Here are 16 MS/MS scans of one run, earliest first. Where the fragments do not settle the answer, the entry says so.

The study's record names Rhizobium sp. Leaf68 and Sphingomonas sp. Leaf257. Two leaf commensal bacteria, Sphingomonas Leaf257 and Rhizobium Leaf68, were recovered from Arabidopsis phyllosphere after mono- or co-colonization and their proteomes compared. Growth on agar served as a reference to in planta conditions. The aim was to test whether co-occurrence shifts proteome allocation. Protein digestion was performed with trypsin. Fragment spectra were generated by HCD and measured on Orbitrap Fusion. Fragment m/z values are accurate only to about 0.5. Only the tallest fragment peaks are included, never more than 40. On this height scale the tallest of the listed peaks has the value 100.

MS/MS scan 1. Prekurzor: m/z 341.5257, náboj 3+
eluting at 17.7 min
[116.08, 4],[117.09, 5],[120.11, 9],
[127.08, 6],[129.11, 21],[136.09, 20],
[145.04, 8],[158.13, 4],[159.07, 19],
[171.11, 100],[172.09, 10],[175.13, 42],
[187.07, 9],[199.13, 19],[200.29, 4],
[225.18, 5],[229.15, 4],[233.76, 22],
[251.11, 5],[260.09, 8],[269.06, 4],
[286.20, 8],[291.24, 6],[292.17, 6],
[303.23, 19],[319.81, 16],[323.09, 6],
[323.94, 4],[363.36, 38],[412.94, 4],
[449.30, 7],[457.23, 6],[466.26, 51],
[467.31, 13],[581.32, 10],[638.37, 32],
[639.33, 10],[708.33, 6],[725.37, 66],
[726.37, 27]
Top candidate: VVVSGDYKR
Confidence: near certain, 99%
Runners-up: none in contention
Modifications: none; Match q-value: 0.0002
Fragment assignments: 136.09: Y immonium | 158.13: y1-NH3 | 171.11: a2 | 175.13: y1 | 199.13: b2 | 233.76: y3++ | 286.20: y2-NH3 | 291.24: y4++ | 303.23: y2 | 319.81: y5++ | 363.36: y6++ | 412.94: y7++ | 449.30: y3-NH3 | 466.26: y3 | 467.31: y3 isotope | 581.32: y4 | 638.37: y5 | 639.33: y5 isotope | 708.33: y6-NH3 | 725.37: y6 | 726.37: y6 isotope

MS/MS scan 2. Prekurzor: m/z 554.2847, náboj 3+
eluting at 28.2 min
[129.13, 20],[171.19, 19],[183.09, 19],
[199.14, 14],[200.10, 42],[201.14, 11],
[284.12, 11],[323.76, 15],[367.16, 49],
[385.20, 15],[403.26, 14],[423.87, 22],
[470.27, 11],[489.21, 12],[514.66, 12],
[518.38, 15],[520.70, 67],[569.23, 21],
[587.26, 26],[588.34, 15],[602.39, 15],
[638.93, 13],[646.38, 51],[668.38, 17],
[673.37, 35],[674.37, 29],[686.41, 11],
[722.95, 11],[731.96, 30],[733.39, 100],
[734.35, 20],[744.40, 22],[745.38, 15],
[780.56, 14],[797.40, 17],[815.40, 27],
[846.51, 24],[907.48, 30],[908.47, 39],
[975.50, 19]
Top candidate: TPDATTVEISGADKQK
Confidence: near certain, 99%
Runners-up: none in contention
Modifications: none; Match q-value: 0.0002
Fragment assignments: 129.13: y1-H2O | 171.19: a2 | 199.14: b2 | 323.76: y6++ | 367.16: b4-H2O or y7++ | 385.20: b4 | 403.26: y3 | 423.87: y8++ | 518.38: y4 | 520.70: y15+++ | 569.23: b6-H2O | 587.26: b6 | 638.93: y12++ | 646.38: y6 | 668.38: b7-H2O | 686.41: b7 | 722.95: y14-H2O++ | 731.96: y14++ | 733.39: y7 | 734.35: y7 isotope | 780.56: y15++ | 797.40: b8-H2O | 815.40: b8 | 846.51: y8 | 975.50: y9

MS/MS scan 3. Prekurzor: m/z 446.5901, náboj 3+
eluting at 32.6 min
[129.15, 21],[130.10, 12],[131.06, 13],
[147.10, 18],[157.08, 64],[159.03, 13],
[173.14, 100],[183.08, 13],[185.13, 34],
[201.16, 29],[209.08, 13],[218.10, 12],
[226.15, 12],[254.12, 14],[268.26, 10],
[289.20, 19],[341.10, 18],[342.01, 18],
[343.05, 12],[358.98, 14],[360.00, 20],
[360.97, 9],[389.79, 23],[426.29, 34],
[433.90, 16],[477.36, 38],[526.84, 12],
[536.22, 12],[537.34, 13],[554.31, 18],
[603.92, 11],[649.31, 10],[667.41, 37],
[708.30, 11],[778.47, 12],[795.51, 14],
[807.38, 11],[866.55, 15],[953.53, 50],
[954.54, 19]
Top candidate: LATVSAQLQHAAK
Confidence: near certain, 99%
Runners-up: none in contention
Modifications: none; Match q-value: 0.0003
Fragment assignments: 129.15: y1-H2O | 147.10: y1 | 157.08: a2 | 185.13: b2 | 201.16: y2-NH3 | 218.10: y2 | 268.26: b3-H2O | 289.20: y3 | 426.29: y4 | 433.90: y8++ | 477.36: y9++ | 526.84: y10++ | 536.22: y5-H2O | 537.34: y5-NH3 | 554.31: y5 | 603.92: y12-H2O++ | 667.41: y6 | 778.47: y7-NH3 | 795.51: y7 | 866.55: y8 | 953.53: y9 | 954.54: y9 isotope

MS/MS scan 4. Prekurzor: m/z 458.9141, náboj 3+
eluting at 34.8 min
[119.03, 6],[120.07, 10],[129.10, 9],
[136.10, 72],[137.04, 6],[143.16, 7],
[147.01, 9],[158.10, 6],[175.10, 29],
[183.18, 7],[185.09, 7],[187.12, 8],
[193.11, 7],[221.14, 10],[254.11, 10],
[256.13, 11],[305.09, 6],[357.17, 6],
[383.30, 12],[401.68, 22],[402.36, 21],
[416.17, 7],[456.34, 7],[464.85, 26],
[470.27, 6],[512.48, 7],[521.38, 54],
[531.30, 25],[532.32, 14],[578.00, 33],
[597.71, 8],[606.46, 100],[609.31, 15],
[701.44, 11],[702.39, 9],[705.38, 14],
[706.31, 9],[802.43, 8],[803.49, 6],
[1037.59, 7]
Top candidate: YGILYRPEAHR
Confidence: near certain, 99%
Runners-up: none in contention
Modifications: none; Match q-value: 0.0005
Fragment assignments: 136.10: Y immonium | 158.10: y1-NH3 | 175.10: y1 | 193.11: a2 | 221.14: b2 | 256.13: y6+++ | 305.09: y5++ | 383.30: y3 or y6++ | 464.85: y7++ | 521.38: y8++ | 578.00: y9++ | 606.46: y10++ | 609.31: y5

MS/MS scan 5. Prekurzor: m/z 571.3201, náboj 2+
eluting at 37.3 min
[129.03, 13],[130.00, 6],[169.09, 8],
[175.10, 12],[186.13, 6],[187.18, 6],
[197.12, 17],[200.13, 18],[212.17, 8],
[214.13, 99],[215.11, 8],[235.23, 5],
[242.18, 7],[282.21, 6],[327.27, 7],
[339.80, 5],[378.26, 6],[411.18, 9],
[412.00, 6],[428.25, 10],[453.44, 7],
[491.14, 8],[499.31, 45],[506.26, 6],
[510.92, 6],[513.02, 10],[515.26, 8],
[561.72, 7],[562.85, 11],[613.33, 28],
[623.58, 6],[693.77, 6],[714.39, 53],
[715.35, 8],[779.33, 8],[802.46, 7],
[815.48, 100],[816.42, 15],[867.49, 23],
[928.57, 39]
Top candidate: VNITTNPNLR
Confidence: near certain, 99%
Runners-up: none in contention
Modifications: none; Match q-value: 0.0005
Fragment assignments: 175.10: y1 | 186.13: a2 | 197.12: b2-NH3 | 214.13: b2 | 327.27: b3 | 411.18: b4-NH3 | 428.25: b4 | 499.31: y4 | 513.02: y9-H2O++ | 613.33: y5 | 714.39: y6 | 715.35: y6 isotope | 815.48: y7 | 816.42: y7 isotope | 928.57: y8

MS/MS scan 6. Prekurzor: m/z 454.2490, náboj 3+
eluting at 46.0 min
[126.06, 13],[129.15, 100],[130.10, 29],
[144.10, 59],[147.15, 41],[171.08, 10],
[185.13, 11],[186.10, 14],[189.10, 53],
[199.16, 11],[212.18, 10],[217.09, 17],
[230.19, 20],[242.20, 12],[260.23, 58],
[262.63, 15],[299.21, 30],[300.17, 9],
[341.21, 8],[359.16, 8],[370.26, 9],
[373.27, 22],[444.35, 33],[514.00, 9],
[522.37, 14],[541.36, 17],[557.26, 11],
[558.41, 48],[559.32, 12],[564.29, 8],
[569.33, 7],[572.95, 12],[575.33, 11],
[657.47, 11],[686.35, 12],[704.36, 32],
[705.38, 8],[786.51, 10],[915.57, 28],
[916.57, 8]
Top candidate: DTTKEEVNAILK
Confidence: near certain, 99%
Runners-up: none in contention
Modifications: none; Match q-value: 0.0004
Fragment assignments: 129.15: y1-H2O | 147.15: y1 | 189.10: a2 | 199.16: b2-H2O | 217.09: b2 | 242.20: y2-H2O | 260.23: y2 | 373.27: y3 | 444.35: y4 | 522.37: y9++ | 541.36: y5-NH3 | 557.26: b5-H2O | 558.41: y5 | 559.32: y5 isotope | 572.95: y10++ | 575.33: b5 | 657.47: y6 | 686.35: b6-H2O | 704.36: b6 | 705.38: b6 isotope | 786.51: y7 | 915.57: y8 | 916.57: y8 isotope

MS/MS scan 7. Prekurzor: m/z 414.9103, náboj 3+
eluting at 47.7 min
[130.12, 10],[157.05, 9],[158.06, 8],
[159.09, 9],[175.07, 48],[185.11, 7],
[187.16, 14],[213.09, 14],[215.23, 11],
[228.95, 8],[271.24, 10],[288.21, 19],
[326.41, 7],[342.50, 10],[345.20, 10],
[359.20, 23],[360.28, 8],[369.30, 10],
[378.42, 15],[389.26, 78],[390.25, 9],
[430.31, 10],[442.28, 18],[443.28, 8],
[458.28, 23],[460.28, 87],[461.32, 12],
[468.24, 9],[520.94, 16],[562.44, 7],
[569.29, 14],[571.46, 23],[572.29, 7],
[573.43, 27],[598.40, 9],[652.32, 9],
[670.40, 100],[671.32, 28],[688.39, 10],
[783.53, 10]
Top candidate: TTRVPDLATIR
Confidence: likely, 70%
Runners-up: TTRVPDIATIR, long shot, 25%
I/L variants: identical fragment masses.
Fragment assignments, assuming the first: 175.07: y1 or a2 | 185.11: b2-H2O | 288.21: y2 | 345.20: y6++ | 359.20: b3 | 360.28: b3 isotope | 389.26: y3 | 390.25: y3 isotope | 430.31: a4 | 442.28: y4-H2O | 458.28: b4 | 460.28: y4 | 461.32: y4 isotope | 520.94: y9++ | 562.44: y10-H2O++ | 571.46: y10++ | 573.43: y5 | 652.32: b6-H2O | 670.40: b6 | 671.32: b6 isotope | 688.39: y6 | 783.53: b7

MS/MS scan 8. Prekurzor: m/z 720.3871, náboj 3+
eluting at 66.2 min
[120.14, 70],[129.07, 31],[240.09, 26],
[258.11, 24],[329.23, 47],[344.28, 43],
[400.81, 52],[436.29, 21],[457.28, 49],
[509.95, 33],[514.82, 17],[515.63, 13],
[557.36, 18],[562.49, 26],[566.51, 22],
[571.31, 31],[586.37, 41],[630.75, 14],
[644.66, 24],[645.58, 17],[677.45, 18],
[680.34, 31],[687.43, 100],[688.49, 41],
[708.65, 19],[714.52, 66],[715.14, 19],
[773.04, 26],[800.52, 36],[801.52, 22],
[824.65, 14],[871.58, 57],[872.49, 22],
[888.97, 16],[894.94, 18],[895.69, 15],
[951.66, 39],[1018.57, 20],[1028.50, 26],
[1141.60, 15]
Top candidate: EQLTERDGVLFAITEKPGR
Confidence: near certain, 99%
Runners-up: none in contention
Modifications: none; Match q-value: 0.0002
Fragment assignments: 120.14: F immonium | 240.09: b2-H2O | 258.11: b2 | 329.23: y3 | 344.28: y6++ | 400.81: y7++ | 436.29: y8++ | 457.28: y4 | 509.95: y9++ | 514.82: b9++ | 557.36: y10-H2O++ or y15-H2O+++ | 562.49: b10-H2O++ | 566.51: y10++ | 571.31: b10++ | 586.37: y5 | 644.66: y12++ | 677.45: y18+++ | 680.34: b12++ | 687.43: y6 | 688.49: y6 isotope | 714.52: prec-H2O+++ | 800.52: y7 | 801.52: y7 isotope | 871.58: y8 | 894.94: y16++ | 951.66: y17++ | 1018.57: y9 | 1028.50: b9 | 1141.60: b10

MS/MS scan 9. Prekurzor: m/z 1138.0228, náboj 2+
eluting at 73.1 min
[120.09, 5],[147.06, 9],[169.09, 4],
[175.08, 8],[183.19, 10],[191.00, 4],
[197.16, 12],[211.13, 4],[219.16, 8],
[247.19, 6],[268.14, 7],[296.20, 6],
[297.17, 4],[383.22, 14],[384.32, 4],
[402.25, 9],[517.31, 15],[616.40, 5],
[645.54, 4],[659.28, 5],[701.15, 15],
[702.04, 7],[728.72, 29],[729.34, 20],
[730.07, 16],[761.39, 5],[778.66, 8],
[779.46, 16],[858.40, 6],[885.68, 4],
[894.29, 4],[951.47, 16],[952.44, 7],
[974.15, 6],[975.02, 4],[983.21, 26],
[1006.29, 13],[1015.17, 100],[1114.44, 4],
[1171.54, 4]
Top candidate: FVPLGDM(+15.99)EAQGYGDYVDQVR
Confidence: near certain, 99%
Runners-up: none in contention
Modifications: oxidation on M7; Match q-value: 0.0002
Fragment assignments: 175.08: y1 | 219.16: a2 | 247.19: b2 | 402.25: y3 | 517.31: y4 | 616.40: y5 | 761.39: y6-H2O | 779.46: y6 | 951.47: y8 | 952.44: y8 isotope | 1015.17: y18++ | 1114.44: y9 | 1171.54: y10

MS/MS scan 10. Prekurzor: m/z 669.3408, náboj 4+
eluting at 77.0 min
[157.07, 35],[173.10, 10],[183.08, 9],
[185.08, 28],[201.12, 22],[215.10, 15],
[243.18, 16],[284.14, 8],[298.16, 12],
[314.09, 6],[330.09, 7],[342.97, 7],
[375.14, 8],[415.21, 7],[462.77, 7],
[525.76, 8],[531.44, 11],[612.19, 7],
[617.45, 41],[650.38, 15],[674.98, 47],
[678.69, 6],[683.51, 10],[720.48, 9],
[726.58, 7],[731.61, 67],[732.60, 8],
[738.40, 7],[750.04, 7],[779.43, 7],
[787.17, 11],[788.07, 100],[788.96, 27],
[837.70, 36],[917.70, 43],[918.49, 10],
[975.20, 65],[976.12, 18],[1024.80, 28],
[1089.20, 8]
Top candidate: ALIEAEVDC(+57.02)VIIDTAHGHNRDVAR
Confidence: near certain, 99%
Runners-up: none in contention
Modifications: carbamidomethylation on C9; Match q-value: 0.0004
Fragment assignments: 157.07: a2 or y1-H2O | 173.10: y3++ | 185.08: b2 | 298.16: b3 | 462.77: y8++ | 525.76: y14+++ | 531.44: y9++ | 612.19: y16+++ | 617.45: y11++ | 650.38: y17+++ | 674.98: y12++ | 683.51: y18+++ | 720.48: y19-H2O+++ | 731.61: y13++ | 750.04: y20+++ | 788.07: y14++ | 837.70: y15++ | 917.70: y16++ | 975.20: y17++ | 1024.80: y18++ | 1089.20: y19++

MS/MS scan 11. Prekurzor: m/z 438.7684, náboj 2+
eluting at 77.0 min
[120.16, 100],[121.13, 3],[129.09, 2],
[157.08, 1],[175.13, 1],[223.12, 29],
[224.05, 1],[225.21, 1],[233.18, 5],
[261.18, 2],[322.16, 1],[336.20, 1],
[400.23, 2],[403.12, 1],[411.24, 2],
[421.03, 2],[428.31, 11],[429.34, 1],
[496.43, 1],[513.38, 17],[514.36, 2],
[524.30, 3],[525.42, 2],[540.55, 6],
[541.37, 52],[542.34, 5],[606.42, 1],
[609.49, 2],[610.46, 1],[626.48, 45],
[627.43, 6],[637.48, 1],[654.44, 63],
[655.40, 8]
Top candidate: RLSAILFG
Confidence: very likely, 90%
Runners-up: none in contention
Modifications: none; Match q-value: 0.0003
Fragment assignments: 120.16: F immonium | 223.12: y2 | 400.23: a4 | 428.31: b4 | 429.34: b4 isotope | 513.38: a5 | 524.30: b5-NH3 | 541.37: b5 | 542.34: b5 isotope | 654.44: b6 | 655.40: b6 isotope

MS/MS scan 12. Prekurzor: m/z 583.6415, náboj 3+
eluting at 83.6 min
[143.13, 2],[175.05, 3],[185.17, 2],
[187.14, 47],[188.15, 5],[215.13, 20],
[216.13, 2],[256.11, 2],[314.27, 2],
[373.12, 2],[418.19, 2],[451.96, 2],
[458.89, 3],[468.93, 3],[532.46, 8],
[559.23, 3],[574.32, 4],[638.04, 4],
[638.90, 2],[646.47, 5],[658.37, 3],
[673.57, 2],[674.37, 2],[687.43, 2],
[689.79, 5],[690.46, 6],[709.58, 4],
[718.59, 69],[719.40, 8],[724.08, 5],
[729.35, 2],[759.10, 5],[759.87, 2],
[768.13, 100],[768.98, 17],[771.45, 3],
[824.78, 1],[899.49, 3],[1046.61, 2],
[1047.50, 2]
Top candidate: TLVGSEVFGLGDRWGR
Confidence: near certain, 99%
Runners-up: none in contention
Modifications: none; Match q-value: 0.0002
Fragment assignments: 175.05: y1 | 187.14: a2 | 215.13: b2 | 314.27: b3 | 418.19: y3 | 458.89: y8++ | 532.46: y9++ | 574.32: y4 | 646.47: y11++ | 689.79: y12++ | 718.59: y13++ | 729.35: y6-NH3 | 768.13: y14++ | 899.49: y8-NH3

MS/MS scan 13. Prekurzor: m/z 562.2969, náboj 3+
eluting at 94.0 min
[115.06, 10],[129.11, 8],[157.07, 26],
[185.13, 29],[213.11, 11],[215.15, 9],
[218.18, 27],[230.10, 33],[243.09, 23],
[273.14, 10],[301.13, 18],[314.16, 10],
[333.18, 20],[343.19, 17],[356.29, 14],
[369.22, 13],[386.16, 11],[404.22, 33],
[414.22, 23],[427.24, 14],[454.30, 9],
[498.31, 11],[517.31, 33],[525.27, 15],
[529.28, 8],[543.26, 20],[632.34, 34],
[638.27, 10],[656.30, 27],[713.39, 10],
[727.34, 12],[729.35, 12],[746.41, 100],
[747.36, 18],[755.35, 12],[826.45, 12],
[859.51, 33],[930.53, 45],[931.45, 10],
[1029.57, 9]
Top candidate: GGDALELVAINDLADAK
Confidence: near certain, 99%
Runners-up: none in contention
Modifications: none; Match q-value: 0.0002
Fragment assignments: 115.06: b2 | 129.11: y1-H2O | 218.18: y2 | 230.10: b3 | 273.14: a4 | 301.13: b4 | 333.18: y3 | 369.22: b8-H2O++ | 386.16: y4-H2O or a5 | 404.22: y4 | 414.22: b5 | 517.31: y5 | 525.27: b6-H2O | 543.26: b6 | 632.34: y6 | 638.27: b7-H2O | 656.30: b7 | 729.35: y7-NH3 | 746.41: y7 | 747.36: y7 isotope | 755.35: b8 | 826.45: b9 | 859.51: y8 | 930.53: y9 | 931.45: y9 isotope | 1029.57: y10

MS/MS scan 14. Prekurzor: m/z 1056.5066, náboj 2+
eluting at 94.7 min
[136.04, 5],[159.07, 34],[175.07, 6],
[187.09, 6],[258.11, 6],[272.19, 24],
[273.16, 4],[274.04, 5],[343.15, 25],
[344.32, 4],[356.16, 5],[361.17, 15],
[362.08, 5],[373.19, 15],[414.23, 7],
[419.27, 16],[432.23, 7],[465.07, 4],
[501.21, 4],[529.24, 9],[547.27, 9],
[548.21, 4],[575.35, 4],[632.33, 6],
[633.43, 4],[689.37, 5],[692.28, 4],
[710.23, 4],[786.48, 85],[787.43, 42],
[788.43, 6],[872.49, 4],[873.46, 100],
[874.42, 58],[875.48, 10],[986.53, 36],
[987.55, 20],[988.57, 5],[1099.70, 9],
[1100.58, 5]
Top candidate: SSWADYDTSLISPGGGVFPR
Confidence: near certain, 99%
Runners-up: none in contention
Modifications: none; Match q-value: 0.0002
Fragment assignments: 136.04: Y immonium | 159.07: W immonium | 272.19: y2 | 343.15: b3-H2O | 361.17: b3 | 362.08: b3 isotope | 414.23: b4-H2O | 419.27: y3 | 432.23: b4 | 501.21: y4-NH3 | 529.24: b5-H2O | 547.27: b5 | 548.21: b5 isotope | 575.35: y5 | 632.33: y6 | 689.37: y7 | 692.28: b6-H2O | 710.23: b6 | 786.48: y8 | 787.43: y8 isotope | 873.46: y9 | 874.42: y9 isotope | 986.53: y10 | 987.55: y10 isotope | 1099.70: y11 | 1100.58: y11 isotope

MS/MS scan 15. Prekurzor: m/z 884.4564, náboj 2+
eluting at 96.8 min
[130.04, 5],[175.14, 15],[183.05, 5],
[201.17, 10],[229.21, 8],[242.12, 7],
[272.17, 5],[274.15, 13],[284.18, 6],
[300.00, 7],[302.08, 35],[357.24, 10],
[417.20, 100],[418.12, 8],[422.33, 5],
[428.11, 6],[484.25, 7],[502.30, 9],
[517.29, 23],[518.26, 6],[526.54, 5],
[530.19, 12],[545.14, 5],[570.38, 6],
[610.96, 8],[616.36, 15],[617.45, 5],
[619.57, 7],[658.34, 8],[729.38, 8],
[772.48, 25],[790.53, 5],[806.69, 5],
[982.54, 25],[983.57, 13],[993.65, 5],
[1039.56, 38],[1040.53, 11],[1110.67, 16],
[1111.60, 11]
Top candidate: DWDIQAGPIGVVNLDR
Confidence: near certain, 99%
Runners-up: none in contention
Modifications: none; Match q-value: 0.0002
Fragment assignments: 175.14: y1 | 272.17: y2-H2O | 274.15: a2 | 284.18: b2-H2O | 302.08: b2 | 417.20: b3 | 418.12: b3 isotope | 502.30: a4 | 517.29: y4 | 518.26: y4 isotope | 530.19: b4 | 610.96: y12-H2O++ | 616.36: y5 | 617.45: y5 isotope | 658.34: b5 | 729.38: b6 | 772.48: y7 | 982.54: y9 | 983.57: y9 isotope | 1039.56: y10 | 1040.53: y10 isotope | 1110.67: y11 | 1111.60: y11 isotope

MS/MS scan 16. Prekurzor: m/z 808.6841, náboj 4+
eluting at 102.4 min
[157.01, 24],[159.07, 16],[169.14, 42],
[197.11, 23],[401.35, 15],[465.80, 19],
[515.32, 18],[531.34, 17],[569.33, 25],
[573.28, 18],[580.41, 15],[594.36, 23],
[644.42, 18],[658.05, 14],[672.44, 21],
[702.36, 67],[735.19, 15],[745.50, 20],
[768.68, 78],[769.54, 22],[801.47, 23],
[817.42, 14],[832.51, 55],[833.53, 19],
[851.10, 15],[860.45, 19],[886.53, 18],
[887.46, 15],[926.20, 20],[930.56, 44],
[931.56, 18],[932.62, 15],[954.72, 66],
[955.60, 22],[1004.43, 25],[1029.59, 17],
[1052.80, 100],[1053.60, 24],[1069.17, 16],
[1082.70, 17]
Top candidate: IC(+57.02)VAEVEEVVPVGSLDPDQIHLPGIYVKR
Confidence: very likely, 90%
Runners-up: none in contention
Modifications: carbamidomethylation on C2; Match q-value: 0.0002
Fragment assignments: 573.28: b5 | 644.42: a6 | 672.44: b6 | 702.36: y19+++ | 735.19: b14++ or y20+++ | 801.47: b7 | 832.51: y7 | 833.53: y7 isotope | 926.20: y16++ | 930.56: b8 or y25+++ | 954.72: y17++ | 1004.43: y18++ | 1029.59: b9 | 1052.80: y19++ | 1082.70: y9